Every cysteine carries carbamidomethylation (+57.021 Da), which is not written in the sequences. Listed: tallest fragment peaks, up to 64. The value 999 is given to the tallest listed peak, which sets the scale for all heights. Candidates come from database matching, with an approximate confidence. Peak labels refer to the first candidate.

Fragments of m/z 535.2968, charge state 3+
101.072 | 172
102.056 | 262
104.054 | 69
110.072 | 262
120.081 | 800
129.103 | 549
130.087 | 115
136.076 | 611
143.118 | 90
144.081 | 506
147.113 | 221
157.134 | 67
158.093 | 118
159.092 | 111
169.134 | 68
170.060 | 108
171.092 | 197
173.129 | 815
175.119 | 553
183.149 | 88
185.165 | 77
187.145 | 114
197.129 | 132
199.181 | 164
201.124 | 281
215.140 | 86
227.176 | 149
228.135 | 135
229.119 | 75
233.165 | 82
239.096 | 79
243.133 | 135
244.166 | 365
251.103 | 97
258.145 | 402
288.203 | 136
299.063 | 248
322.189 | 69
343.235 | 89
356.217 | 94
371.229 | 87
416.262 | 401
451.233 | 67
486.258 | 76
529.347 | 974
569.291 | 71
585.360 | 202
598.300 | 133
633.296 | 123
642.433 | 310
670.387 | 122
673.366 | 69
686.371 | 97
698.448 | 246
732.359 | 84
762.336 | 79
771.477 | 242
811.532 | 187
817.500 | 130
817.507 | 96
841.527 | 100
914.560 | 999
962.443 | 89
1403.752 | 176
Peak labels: y(1) +R (175.119) | y(2) +L (288.203) | y(3) +Q (416.262) | y(4) +I (529.347) | y(5) +L (642.433) | y(6) +E (771.477) | y(11) (1403.752) | b(2) +TV (201.124) | b(6) (686.371) | b(8) +M[Oxidation]E (962.443) | y(1)-17 (158.093) | a(2) (173.129) | ELI internal (356.217) | KDLE internal (486.258) | Q immonium (101.072) | E immonium (102.056) | M immonium (104.054)
Match: TVKDLEM[Oxidation]ELIQLR - confident
PTMs: oxidation on M7
Chemical formula: C69H122N18O23S
Error: +2.2 ppm
Bonds covered: 8 of 12
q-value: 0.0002
Protein match: Uncharacterized protein (Tb07.22O10.860, Q57XK9)

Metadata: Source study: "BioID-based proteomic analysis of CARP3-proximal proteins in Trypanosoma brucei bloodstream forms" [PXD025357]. The analysed material came from Trypanosoma brucei. Sample conditions: material: cells; time: bloodstream form. Proteolysis was carried out with trypsin. Instrument: Q Exactive. Fragments with a clear isotope pattern were recalculated as singly charged ions.